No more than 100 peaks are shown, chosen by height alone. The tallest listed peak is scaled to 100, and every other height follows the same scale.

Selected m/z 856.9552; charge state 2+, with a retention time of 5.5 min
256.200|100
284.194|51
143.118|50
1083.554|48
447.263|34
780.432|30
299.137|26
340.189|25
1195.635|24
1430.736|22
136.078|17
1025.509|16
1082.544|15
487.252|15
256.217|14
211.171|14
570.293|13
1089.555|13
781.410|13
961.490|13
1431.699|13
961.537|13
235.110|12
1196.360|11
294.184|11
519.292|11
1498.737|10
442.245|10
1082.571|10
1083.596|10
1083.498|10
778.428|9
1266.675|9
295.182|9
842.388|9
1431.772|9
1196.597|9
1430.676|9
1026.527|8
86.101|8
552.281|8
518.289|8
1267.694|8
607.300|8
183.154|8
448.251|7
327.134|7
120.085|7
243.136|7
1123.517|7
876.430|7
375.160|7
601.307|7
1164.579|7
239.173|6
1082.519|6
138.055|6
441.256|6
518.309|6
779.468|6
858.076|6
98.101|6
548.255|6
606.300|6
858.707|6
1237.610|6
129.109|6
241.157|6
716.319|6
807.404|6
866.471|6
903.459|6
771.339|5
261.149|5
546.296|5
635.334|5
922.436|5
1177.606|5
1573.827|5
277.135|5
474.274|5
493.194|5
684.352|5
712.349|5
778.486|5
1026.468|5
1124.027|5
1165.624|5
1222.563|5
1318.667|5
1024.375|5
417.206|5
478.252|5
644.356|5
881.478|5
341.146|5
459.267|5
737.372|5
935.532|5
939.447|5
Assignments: 294.184 [y2 +FK], 441.256 [y3 +F], 570.293 [y4 +E], 780.432 [y6 +PL], 881.478 [y7 +T], 1082.544 [y10 +GGS], 1195.635 [y11 +I], 1266.675 [y12 +A], 284.194 [b2 +[+57.0215]-LL], 447.263 [b3 +Y], 518.289 [b4 +A], 552.281 [y4-H2O], 1177.606 [y11-H2O], 143.118 [a1], 256.200 [a2], 340.189 [internal PLE], 136.078 [immonium Y]
Interpretation: [+57.0215]-LLYAIGGSTPLEFFK
Est. probability: 0.70
Measured neutral mass: 1711.896 Da

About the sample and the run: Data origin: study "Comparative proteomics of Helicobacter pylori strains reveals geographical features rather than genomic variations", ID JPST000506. Experimental condition: organism: Helicobacter pylori. Digest: trypsin.